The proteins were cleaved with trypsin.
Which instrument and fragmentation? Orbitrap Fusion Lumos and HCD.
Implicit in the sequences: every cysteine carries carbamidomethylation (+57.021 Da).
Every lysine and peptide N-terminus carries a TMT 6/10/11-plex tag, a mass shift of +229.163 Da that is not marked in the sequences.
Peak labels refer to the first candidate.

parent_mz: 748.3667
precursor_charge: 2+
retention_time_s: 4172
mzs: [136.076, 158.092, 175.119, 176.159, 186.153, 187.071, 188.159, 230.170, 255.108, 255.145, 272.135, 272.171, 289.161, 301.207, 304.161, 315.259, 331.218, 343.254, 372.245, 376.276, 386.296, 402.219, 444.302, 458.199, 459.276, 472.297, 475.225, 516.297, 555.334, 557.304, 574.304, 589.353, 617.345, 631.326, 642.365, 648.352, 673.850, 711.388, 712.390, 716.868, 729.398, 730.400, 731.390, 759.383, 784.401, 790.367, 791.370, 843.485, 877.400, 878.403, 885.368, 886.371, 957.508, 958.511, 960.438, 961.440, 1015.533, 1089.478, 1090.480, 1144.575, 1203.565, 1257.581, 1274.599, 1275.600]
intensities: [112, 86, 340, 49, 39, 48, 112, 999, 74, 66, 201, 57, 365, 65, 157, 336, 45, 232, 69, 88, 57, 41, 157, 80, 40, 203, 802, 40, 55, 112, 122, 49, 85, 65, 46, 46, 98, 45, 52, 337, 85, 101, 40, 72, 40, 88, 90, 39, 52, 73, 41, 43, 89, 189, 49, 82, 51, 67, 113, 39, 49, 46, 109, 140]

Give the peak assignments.
175.119 y1
289.161 y2
475.225 y4
790.367 y7
877.400 y8
343.254 b1
472.297 b2
158.092 y1-NH3
272.135 y2-NH3
458.199 y4-NH3
960.438 y9-CH4SO
1089.478 y10-CH4SO
555.334 b3-CH4SO
642.365 b4-CH4SO
729.398 b5-CH4SO
957.508 b7-CH4SO
315.259 a1
444.302 a2
230.170 cleaved tag
791.370 y7 iso1

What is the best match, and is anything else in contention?
- IEM[Oxidation]SSLDGENR [firm, 99%]

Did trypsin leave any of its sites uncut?
Count: 0.

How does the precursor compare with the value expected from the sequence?
The error is +0.1 ppm, given a calculated m/z of 748.3666.

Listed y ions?
y1, y2, y4, y7 and y8.

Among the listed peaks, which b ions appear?
b1 and b2.